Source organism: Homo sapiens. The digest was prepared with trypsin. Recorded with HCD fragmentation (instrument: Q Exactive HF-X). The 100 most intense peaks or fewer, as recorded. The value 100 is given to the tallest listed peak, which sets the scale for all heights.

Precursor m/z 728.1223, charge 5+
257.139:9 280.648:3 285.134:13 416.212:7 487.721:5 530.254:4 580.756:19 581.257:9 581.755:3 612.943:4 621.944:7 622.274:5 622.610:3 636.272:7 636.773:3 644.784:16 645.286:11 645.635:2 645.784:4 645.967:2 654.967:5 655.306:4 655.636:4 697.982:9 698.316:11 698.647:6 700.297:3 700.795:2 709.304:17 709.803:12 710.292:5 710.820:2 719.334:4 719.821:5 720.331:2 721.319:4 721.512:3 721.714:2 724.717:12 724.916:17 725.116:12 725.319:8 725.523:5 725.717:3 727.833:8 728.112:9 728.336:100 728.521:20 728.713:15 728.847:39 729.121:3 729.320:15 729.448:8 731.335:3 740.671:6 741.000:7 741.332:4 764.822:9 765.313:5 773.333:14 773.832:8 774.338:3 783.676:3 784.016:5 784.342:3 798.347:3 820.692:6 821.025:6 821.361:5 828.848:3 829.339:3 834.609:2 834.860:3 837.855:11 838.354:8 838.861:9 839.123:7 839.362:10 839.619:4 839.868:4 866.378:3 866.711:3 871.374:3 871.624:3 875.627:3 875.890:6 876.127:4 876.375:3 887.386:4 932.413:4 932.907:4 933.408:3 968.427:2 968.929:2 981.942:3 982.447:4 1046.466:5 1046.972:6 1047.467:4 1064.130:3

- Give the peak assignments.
  280.648,y4++
487.721,y8++
580.756,y10++ +GE
644.784,y11++ +Q
709.304,y12++ +E
773.333,y13++ +Q
837.855,y14++ +E
887.386,y15++ +V
820.692,y20+++
866.378,y21+++ +H
285.134,b2 +HF
932.413,b14++
621.944,b14+++
981.942,b15++ +V
654.967,b15+++
1046.466,b16++ +E
697.982,b16+++
740.671,b17+++ +Q
783.676,b18+++ +E
636.272,y11-NH3++
700.297,y12-H2O++
764.822,y13-NH3++
828.848,y14-H2O++
829.339,y14-NH3++
257.139,a2
724.717,prec-NH3^5
581.257,y10++ isotope
581.755,y10++ 2nd isotope
622.274,b14+++ isotope
622.610,b14+++ 2nd isotope
636.773,y11-NH3++ isotope
645.286,y11++ isotope
645.784,y11++ 2nd isotope
655.306,b15+++ isotope
655.636,b15+++ 2nd isotope
698.316,b16+++ isotope
698.647,b16+++ 2nd isotope
700.795,y12-H2O++ isotope
709.803,y12++ isotope
724.916,prec-NH3^5 isotope
725.116,prec-NH3^5 2nd isotope
725.319,prec-NH3^5 3rd isotope
741.000,b17+++ isotope
741.332,b17+++ 2nd isotope
773.832,y13++ isotope
774.338,y13++ 2nd isotope
784.016,b18+++ isotope
821.025,y20+++ isotope
821.361,y20+++ 2nd isotope
838.354,y14++ isotope
838.861,y14++ 2nd isotope
839.362,y14++ 3rd isotope
866.711,y21+++ isotope
932.907,b14++ isotope
933.408,b14++ 2nd isotope
982.447,b15++ isotope
1046.972,b16++ isotope
1047.467,b16++ 2nd isotope

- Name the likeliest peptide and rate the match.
  HFYTFTNEHHRETYVEQEQGENANDRNDR
Match confidence: almost certain, 99%

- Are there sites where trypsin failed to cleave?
  No cut occurred after R11 and R26, so the count is 2.